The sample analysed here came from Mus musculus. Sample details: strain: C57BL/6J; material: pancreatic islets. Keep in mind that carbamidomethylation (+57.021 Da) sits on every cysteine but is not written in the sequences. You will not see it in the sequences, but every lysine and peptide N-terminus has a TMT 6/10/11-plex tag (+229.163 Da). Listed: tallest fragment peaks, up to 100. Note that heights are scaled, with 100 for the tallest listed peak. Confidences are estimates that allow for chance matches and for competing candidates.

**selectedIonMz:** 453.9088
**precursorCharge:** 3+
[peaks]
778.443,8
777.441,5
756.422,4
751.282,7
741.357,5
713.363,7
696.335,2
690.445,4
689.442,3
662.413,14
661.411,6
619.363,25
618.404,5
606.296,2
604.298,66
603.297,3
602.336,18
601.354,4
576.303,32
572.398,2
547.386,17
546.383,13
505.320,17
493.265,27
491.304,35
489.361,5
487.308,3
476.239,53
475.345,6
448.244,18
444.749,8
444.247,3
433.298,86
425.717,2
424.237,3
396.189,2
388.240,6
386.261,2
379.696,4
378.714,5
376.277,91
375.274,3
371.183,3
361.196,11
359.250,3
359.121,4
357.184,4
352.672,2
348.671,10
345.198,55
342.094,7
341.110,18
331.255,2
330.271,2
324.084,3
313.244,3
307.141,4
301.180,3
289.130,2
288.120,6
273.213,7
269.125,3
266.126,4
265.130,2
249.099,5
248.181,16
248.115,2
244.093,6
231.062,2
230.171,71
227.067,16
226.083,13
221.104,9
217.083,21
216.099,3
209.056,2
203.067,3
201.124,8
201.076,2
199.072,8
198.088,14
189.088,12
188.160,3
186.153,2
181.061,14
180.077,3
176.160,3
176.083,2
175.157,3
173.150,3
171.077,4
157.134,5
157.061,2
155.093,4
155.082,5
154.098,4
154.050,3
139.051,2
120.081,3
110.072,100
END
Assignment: N[+0.9840]MQHQN[+0.9840]K, 99%
Modified residues: deamidation on N1 and deamidation on N6
Calculated mass: 1358.7018 Da
Precursor error: +2.0 ppm
Protein: Transmembrane and coiled-coil domain-containing protein 3 (Tmco3, Q8BH01)
Organism: Mus musculus
Measured neutral mass: 1358.705 Da
Ion assignments:
110.072 → imm H
376.277 → y(1)
230.171 → intact tag
604.298 → b(3)
345.198 → b(1)
476.239 → b(2)
491.304 → y(2)
576.303 → a(3)
619.363 → y(3)
602.336 → y(3)-NH3
713.363 → a(4)
244.093 → internal-QN[+0.9840]
741.357 → b(4)
378.714 → y(4)²⁺
266.126 → internal-QH
601.354 → y(3)-H2O
756.422 → y(4)
371.183 → b(4)²⁺
216.099 → internal-QN[+0.9840]-CO
359.250 → y(1)-NH3